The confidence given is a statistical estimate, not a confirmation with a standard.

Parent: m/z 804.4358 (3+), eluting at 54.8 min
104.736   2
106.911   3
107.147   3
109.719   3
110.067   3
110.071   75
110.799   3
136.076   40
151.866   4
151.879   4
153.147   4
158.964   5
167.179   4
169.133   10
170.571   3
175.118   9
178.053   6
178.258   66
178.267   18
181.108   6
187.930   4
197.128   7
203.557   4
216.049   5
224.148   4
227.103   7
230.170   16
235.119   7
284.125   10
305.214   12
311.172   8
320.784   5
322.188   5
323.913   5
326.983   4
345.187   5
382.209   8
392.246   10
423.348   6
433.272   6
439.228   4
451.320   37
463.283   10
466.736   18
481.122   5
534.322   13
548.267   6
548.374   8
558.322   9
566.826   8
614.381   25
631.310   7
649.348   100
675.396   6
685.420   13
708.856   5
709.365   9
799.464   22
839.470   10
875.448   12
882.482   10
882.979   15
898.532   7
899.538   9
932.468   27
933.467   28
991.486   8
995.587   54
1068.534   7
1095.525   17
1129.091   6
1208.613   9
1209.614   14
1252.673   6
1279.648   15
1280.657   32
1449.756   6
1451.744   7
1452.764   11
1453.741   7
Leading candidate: [+304.2071]-SAADPEGYLAHPVNAYK[+304.2071]
ID confidence: 99%
Monoisotopic mass: 2410.2778 Da; Precursor mass error: +3.2 ppm; Matched intensity: 59%; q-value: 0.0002; Order not fixed by the main ion series: P5-E6
What each peak is:
* 110.071 = imm. H
* 136.076 = imm. Y
* 169.133 = int PV-CO
* 197.128 = int PV
* 227.103 = int PE
* 235.119 = int HP
* 284.125 = int ADP
* 305.214 = intact tag
* 311.172 = int PVN
* 322.188 = int LAH
* 382.209 = int PVNA
* 392.246 = b1
* 451.320 = y1
* 463.283 = b2
* 534.322 = b3
* 566.826 = y7²⁺
* 614.381 = y2
* 631.310 = int PEGYLA
* 649.348 = b4
* 685.420 = y3
* 708.856 = b11²⁺
* 799.464 = y4
* 875.448 = b6
* 898.532 = y5
* 932.468 = b7
* 933.467 = b7 isotope
* 995.587 = y6
* 1095.525 = b8
* 1208.613 = b9
* 1279.648 = b10

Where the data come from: The sample is from Mus musculus. Experimental condition: material: heart. The peptides result from digestion with trypsin. For these measurements the instrument was Orbitrap Fusion Lumos and fragmentation was done by HCD.